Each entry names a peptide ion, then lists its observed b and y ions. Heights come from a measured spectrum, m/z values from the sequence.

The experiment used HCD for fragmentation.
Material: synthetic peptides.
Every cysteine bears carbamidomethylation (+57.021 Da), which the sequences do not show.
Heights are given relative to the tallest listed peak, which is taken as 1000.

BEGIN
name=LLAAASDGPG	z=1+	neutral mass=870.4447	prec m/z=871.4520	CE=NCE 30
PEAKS
173.0921 858 y2;
227.1754 556 b2;
230.1135 616 y3;
298.2125 1000 b3;
345.1405 354 y4;
369.2496 707 b4;
432.1725 374 y5;
440.2867 394 b5;
503.2096 344 y6;
527.3188 91 b6;
574.2467 182 y7;
642.3457 192 b7;
645.2839 151 y8;
699.3672 192 b8
END

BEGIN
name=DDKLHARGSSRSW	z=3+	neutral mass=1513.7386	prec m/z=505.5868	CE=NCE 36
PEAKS
205.0972 30 y1;
231.0612 30 b2;
292.1292 20 y2;
359.1561 20 b3;
418.2121 40 y7^2;
418.7223 20 b7^2;
453.7307 200 y8^2;
472.2402 50 b4;
522.2601 880 y9^2;
578.8021 1000 y10^2;
642.8496 270 y11^2;
679.3158 60 y6;
700.3631 50 y12^2
END

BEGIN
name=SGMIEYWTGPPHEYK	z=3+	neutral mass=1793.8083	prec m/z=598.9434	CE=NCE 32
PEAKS
145.0608 200 b2;
147.1128 170 y1;
276.1013 680 b3;
288.6425 10 y4^2;
310.1761 300 y2;
337.1689 20 y5^2;
385.6952 220 y6^2;
389.1853 120 b4;
414.2060 130 y7^2;
439.2187 100 y3;
464.7298 120 y8^2;
518.2279 210 b5;
557.7695 170 y9^2;
576.2776 130 y4;
639.3011 170 y10^2;
673.3304 350 y5;
681.2913 130 b6;
703.8224 130 y11^2;
760.3644 80 y12^2;
770.3832 710 y6;
825.8847 30 y13^2;
827.4046 1000 y7;
854.3954 10 y14^2;
867.3705 10 b7;
928.4523 980 y8;
968.4182 60 b8;
1114.5316 310 y9;
1277.5950 140 y10;
1406.6376 40 y11
END

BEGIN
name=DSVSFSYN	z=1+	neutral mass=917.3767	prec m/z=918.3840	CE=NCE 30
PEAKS
133.0608 500 y1;
203.0663 482 b2;
296.1241 1000 y2;
302.1347 357 b3;
383.1561 268 y3;
389.1667 714 b4;
530.2245 214 y4;
536.2351 107 b5;
623.2672 161 b6
END

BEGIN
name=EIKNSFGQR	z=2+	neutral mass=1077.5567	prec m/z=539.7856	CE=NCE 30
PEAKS
175.1190 130 y1;
243.1339 50 b2;
303.1775 30 y2;
360.1990 200 y3;
371.2289 20 b3;
418.7223 890 y7^2;
475.2643 290 y8^2;
485.2718 40 b4;
507.2674 210 y4;
594.2994 470 y5;
708.3423 1000 y6;
836.4373 410 y7
END

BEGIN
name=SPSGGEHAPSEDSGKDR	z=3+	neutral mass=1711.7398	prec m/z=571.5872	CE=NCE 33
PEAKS
175.1190 150 y1;
185.0921 350 b2;
238.1348 20 y4^2;
272.1241 50 b3;
281.6508 110 y5^2;
290.1459 40 y2;
326.6379 150 b7^2;
339.1643 60 y6^2;
362.1565 50 b8^2;
403.6856 20 y7^2;
410.6828 20 b9^2;
418.2408 20 y3;
447.2016 60 y8^2;
475.2623 90 y4;
495.7280 590 y9^2;
515.2096 50 b6;
531.2465 120 y10^2;
562.2944 280 y5;
576.2336 30 b12^2;
599.7760 140 y11^2;
652.2686 70 b7;
664.2973 10 y12^2;
677.3213 200 y6;
692.8080 60 y13^2;
712.3079 30 b15^2;
721.3187 310 y14^2;
723.3057 150 b8;
764.8348 1000 y15^2;
769.8214 60 b16^2;
806.3639 110 y7;
813.3611 80 y16^2;
893.3959 190 y8;
990.4487 800 y9;
1061.4858 160 y10;
1151.4600 20 b12;
1198.5447 20 y11
END

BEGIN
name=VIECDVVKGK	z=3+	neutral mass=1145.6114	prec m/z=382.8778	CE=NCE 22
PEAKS
147.1128 14 y1;
204.1343 111 y2;
213.1598 208 b2;
265.6867 28 y5^2;
332.2292 125 y3;
403.2155 194 y7^2;
431.2976 167 y4;
467.7368 1000 y8^2;
524.2788 722 y9^2;
530.3661 69 y5;
617.2599 28 b5;
645.3930 125 y6;
805.4236 97 y7;
934.4662 28 y8
END

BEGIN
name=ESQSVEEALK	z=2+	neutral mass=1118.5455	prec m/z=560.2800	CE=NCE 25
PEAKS
147.1128 160 y1;
217.0819 60 b2;
260.1969 100 y2;
331.2340 110 y3;
344.6974 20 y6^2;
345.1405 40 b3;
432.1725 30 b4;
452.2427 190 y8^2;
460.2766 210 y4;
495.7588 70 y9^2;
589.3192 1000 y5;
688.3876 380 y6;
775.4196 920 y7;
903.4782 160 y8;
990.5102 30 y9
END

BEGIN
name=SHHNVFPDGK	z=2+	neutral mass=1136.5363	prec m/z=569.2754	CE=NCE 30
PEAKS
204.1343 780 y2;
225.0982 1000 b2;
362.1571 240 b3;
416.2140 810 y4;
457.2299 470 y8^2;
525.7594 310 y9^2;
575.2685 320 b5;
722.3369 480 b6;
776.3937 310 y7;
913.4526 650 y8;
934.4166 240 b8
END

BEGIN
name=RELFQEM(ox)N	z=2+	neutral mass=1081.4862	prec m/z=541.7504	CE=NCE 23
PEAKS
133.0608 650 y1;
280.0962 510 y2;
399.2350 310 b3;
402.2060 320 b6^2;
409.1388 330 y3;
475.7237 480 b7^2;
537.1973 240 y4;
546.3035 680 b4;
674.3621 1000 b5;
684.2657 270 y5;
803.4046 860 b6;
950.4400 870 b7
END

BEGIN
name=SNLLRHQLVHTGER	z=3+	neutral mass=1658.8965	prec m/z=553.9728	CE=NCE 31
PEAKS
175.1190 261 y1;
202.0822 391 b2;
300.1484 435 y5^2;
315.1663 130 b3;
349.6826 87 y6^2;
361.1830 130 y3;
425.2381 870 b7^2;
462.2307 565 y4;
470.2540 87 y8^2;
481.7802 739 b8^2;
531.3143 261 b9^2;
538.7834 87 y9^2;
584.3515 130 b5;
599.2896 1000 y5;
599.8438 130 b10^2;
616.8340 174 y10^2;
673.3760 435 y11^2;
678.8784 43 b12^2;
698.3580 478 y6;
721.4104 304 b6;
729.9180 391 y12^2;
743.3997 43 b13^2;
811.4421 174 y7;
849.4689 87 b7;
962.5530 87 b8;
1061.6215 174 b9
END

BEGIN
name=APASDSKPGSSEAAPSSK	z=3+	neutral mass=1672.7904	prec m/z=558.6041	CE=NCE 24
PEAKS
169.0972 640 b2;
240.1343 320 b3;
327.1663 80 b4;
418.2296 80 y4;
442.1932 80 b5;
509.2460 160 y11^2;
557.7542 80 b12^2;
560.3038 40 y6;
616.8095 160 y13^2;
674.3230 200 y14^2;
717.8390 520 y15^2;
753.3575 1000 y16^2;
754.3730 80 b8;
801.8839 80 y17^2;
1017.4847 80 y11
END

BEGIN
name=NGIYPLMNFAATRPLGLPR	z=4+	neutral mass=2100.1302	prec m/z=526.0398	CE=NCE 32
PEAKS
172.0717 100 b2;
175.1190 40 y1;
272.1717 20 y2;
285.1557 250 b3;
404.7612 20 y7^2;
442.2773 20 y4;
448.2191 120 b4;
455.2851 20 y8^2;
490.8036 370 y9^2;
526.3222 1000 y10^2;
545.2719 60 b5;
551.9801 100 y15^3;
599.8564 230 y11^2;
606.3345 30 y16^3;
652.4141 100 y6;
656.8779 260 y12^2;
658.3559 100 b6;
722.3981 130 y13^2;
778.9401 50 y14^2;
789.3964 50 b7;
827.4665 40 y15^2;
903.4393 50 b8
END

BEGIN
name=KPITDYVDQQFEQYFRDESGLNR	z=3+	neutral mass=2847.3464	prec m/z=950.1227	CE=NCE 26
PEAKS
175.1190 211 y1;
226.1550 421 b2;
339.2391 579 b3;
440.2867 211 b4;
546.2994 211 y5;
555.3137 421 b5;
675.3420 211 y6;
692.8339 263 y11^2;
718.3770 158 b6;
757.3552 53 y12^2;
790.3690 53 y7;
817.4454 105 b7;
830.8893 105 y13^2;
894.9186 105 y14^2;
932.4724 368 b8;
958.9479 1000 y15^2;
1016.4614 632 y16^2;
1065.9956 421 y17^2;
1087.5131 105 b17^2;
1147.5272 684 y18^2;
1152.0344 53 b18^2;
1205.0408 316 y19^2;
1255.5646 895 y20^2;
1312.1066 316 y21^2;
1360.6329 632 y22^2
END